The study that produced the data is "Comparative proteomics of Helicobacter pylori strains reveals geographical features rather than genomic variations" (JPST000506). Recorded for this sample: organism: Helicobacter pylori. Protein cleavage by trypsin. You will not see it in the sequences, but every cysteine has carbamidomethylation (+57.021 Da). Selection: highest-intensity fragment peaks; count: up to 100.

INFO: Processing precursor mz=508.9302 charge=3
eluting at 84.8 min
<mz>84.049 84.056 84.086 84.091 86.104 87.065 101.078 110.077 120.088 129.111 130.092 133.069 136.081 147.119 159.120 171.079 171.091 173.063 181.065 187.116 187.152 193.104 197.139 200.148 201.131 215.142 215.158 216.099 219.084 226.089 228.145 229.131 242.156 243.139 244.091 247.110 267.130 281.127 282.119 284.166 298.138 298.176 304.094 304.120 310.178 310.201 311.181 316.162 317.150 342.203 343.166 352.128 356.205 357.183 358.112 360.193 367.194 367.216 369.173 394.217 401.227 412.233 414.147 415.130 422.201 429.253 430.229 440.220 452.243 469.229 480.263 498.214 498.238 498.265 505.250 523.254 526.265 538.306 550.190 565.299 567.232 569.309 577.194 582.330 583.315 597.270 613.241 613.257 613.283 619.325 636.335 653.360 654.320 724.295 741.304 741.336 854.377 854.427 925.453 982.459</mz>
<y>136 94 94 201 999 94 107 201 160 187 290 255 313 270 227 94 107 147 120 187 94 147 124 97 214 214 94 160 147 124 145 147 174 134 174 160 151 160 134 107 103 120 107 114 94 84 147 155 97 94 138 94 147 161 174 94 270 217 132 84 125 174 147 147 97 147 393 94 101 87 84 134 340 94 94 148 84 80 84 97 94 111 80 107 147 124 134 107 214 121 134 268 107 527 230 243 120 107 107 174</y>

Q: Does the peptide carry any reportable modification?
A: No.

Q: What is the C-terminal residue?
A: Lysine [K].

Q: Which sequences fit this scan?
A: LTTNLGALQDMGYK
Match probability: 99%

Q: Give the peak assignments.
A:
187.152  a2
215.142  b2
298.138  y5-18(2+)
298.176  b3-18
304.094  int. DMG
310.178  y2
317.150  int. TTN
352.128  int. MGY
357.183  int. LQD
367.194  y3
412.233  b4-18
430.229  b4
498.238  y4
582.330  b6-18
583.315  b6-17
613.257  y5
653.360  b7-18
654.320  b7-17
724.295  y6-17
741.336  y6
854.427  y7
925.453  y8
982.459  y9

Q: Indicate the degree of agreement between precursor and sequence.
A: Using the theoretical m/z of 508.9291, one obtains an error of +2.2 ppm.

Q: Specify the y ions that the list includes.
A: y2, y3, y4, y5, y6, y7, y8 and y9.